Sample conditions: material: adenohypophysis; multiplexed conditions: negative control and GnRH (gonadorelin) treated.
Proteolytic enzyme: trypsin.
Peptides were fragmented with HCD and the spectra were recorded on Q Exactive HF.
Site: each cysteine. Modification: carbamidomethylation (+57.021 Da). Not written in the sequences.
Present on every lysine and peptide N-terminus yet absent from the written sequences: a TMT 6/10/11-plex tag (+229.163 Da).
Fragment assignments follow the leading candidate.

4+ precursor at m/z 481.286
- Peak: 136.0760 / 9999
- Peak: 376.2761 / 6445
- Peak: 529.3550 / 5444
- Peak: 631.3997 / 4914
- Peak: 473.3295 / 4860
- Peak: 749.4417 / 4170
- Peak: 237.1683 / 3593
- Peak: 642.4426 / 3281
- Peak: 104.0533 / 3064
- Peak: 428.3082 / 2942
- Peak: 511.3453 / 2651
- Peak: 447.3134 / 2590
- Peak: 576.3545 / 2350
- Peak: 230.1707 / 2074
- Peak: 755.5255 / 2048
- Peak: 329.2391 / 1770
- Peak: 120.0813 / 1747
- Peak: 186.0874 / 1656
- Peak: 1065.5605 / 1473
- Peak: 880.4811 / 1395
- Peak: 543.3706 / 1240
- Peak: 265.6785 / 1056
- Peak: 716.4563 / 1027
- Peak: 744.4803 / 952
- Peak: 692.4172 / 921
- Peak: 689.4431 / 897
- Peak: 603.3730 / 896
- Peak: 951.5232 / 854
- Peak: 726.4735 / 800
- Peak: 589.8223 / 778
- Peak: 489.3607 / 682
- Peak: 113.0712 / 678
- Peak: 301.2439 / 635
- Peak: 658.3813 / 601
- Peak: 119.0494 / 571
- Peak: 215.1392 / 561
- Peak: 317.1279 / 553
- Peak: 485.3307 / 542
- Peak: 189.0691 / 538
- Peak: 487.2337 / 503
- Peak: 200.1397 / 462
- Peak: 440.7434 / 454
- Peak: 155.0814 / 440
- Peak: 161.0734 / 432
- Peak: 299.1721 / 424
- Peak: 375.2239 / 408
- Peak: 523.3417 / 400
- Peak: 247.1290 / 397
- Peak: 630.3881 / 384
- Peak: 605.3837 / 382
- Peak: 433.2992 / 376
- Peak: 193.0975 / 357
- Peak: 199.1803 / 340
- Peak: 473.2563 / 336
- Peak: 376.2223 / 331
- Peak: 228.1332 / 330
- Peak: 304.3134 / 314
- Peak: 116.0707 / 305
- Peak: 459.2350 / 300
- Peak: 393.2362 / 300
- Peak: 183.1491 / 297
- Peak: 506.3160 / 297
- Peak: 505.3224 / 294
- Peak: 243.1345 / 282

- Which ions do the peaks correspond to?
  * 104.0533 = imm(M)
* 136.0760 = imm(Y)
* 155.0814 = internal GP
* 161.0734 = internal GM-CO
* 186.0874 = internal AN
* 189.0691 = internal GM
* 200.1397 = internal NL-CO
* 215.1392 = internal LT
* 228.1332 = internal NL
* 230.1707 = cleaved tag
* 237.1683 = y2++
* 265.6785 = y3++
* 299.1721 = internal ANL
* 301.2439 = a1
* 317.1279 = internal MAN
* 329.2391 = b1
* 376.2761 = y1
* 428.3082 = b2
* 473.3295 = y2
* 511.3453 = b3-H2O
* 529.3550 = b3
* 631.3997 = y4
* 692.4172 = b4
* 726.4735 = y5-H2O
* 744.4803 = y5
* 749.4417 = b5
* 880.4811 = b6
* 951.5232 = b7
* 1065.5605 = b8

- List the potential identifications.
  VVTYGMANLLTGPK 0.99

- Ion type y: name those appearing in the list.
  y1, y2, y3, y4 and y5.

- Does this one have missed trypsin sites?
  No.

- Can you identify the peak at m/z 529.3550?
  That peak, m/z 529.3550, is b3: the first 3 residues (VVT), charge 1+.